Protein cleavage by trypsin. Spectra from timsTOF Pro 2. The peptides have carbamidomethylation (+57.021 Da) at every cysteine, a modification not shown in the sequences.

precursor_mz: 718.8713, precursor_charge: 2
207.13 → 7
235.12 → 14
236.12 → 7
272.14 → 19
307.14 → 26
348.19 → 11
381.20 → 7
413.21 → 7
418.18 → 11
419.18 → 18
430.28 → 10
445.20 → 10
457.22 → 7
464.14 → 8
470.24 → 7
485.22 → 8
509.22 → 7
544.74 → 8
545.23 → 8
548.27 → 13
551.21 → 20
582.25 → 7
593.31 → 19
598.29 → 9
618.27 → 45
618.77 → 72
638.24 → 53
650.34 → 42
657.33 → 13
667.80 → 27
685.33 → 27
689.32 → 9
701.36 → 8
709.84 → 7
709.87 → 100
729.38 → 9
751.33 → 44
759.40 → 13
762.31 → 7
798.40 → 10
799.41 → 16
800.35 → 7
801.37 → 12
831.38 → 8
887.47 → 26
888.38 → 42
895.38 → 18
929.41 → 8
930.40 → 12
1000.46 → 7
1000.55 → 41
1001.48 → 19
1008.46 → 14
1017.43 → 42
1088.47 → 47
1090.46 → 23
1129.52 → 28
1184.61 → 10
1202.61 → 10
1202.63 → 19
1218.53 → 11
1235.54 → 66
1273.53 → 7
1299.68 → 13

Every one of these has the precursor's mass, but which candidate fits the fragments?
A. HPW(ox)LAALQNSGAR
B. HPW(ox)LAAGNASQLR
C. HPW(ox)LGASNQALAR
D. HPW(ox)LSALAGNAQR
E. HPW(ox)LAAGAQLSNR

C; HPW(ox)LGASNQALAR. Match counts for b and y ions: 6 for A, 6 for B, 8 for C, 6 for D and 6 for E.

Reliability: probable, 90%
Assigned peaks:
| m/z | ion |
|---|---|
| 709.87 | parent-H2O(2+) |
| 650.34 | y12(2+) |
| 1000.55 | y10 |
| 887.47 | y9 |
| 1202.63 | y11 |
| 593.31 | y11-NH3(2+) |
| 419.18 | b3-H2O |
| 235.12 | b2 |
| 1299.68 | y12 |
| 759.40 | y7 |
| 1184.61 | y11-H2O |
| 430.28 | y4 |
| 413.21 | int(PW(ox)L) |
| 470.24 | int(PW(ox)LG) |